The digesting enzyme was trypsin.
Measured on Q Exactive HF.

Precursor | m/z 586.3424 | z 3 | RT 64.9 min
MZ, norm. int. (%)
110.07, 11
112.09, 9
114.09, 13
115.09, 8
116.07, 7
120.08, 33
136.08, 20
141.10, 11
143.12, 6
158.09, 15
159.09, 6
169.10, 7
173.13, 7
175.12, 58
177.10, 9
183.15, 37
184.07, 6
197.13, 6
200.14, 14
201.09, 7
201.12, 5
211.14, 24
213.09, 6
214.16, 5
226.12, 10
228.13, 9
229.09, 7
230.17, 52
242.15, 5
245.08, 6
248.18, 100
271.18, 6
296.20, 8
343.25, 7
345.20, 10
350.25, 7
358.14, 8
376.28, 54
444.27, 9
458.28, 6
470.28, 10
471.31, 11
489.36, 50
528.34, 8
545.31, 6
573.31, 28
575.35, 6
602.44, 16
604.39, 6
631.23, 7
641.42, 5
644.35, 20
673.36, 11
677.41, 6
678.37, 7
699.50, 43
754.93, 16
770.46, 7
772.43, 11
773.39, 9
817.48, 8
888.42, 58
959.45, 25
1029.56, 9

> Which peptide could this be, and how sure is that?
(tmt)-DVEAEDAVPLIK(tmt)
ID confidence: 99%

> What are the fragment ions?
intact tag (230.17), b1 (345.20), y4^2 (350.25), y1 (376.28), b2 (444.27), y2 (489.36), b3 (573.31), y3 (602.44), b4 (644.35), y4 (699.50), b5 (773.39), b6 (888.42), b7 (959.45)

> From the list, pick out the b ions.
b1, b2, b3, b4, b5, b6 and b7.

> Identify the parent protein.
PBS lyase HEAT-like repeat (Synpcc7942_1721, Q31MG8), residues 30 to 41.

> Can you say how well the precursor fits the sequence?
Theoretical m/z = 586.3414, thus error = +1.7 ppm.

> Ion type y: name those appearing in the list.
y1, y2, y3 and y4.